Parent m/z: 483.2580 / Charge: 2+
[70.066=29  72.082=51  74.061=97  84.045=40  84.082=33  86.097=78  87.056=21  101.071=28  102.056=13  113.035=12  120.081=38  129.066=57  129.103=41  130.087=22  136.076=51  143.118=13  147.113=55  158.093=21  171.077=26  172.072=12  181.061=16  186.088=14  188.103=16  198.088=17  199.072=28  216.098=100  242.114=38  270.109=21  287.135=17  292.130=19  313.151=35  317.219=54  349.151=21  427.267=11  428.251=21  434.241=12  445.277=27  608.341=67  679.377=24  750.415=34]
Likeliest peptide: TNAAYQGLK (firm)
Mods: none
Chemical formula: C42H68N12O14
Calculated monoisotopic mass: 964.4978 Da
Intensity explained: 73%
Bond coverage: 6 of 8
Termini: one end was not made by the enzyme
Assignments: 74.06 [a1+], 84.05 [imm(Q-NH3)], 84.08 [imm(K-NH3)], 86.10 [imm(L/I)], 87.06 [imm(N)], 101.07 [imm(Q)], 129.10 [y1-H2O+], 130.09 [y1-NH3+], 136.08 [imm(Y)], 147.11 [y1+], 158.09 [NA-CO internal], 186.09 [NA internal], 188.10 [a2+], 198.09 [b2-H2O+], 199.07 [b2-NH3+], 216.10 [b2+], 270.11 [b3-NH3+], 287.14 [b3+], 292.13 [YQ internal], 317.22 [y3+], 349.15 [YQG internal], 427.27 [y4-H2O+], 428.25 [y4-NH3+], 445.28 [y4+], 608.34 [y5+], 679.38 [y6+], 750.42 [y7+]

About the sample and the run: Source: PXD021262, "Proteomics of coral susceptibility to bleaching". Conditions of this sample: organism: Montipora capitata; material: coral tissue and skeletal matrix. Cleavage enzyme: trypsin. Precursors were fragmented using HCD; instrument: Q Exactive.